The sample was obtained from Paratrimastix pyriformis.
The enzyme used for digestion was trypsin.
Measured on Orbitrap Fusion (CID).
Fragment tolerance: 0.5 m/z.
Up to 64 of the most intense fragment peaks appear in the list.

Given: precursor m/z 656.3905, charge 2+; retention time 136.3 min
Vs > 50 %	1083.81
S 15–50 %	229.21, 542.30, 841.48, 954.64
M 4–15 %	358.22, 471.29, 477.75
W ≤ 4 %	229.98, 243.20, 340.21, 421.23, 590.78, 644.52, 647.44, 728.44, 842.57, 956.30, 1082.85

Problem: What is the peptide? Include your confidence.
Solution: (+229.16)-LAQEGIIEPL (prob. 0.99)

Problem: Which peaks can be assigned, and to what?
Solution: 1083.81 b8 | 229.21 y2 | 954.64 b7 | 841.48 b6 | 542.30 b3 | 358.22 y3 | 471.29 y4 | 340.21 y3-H2O | 728.44 b5 | 842.57 b6 13C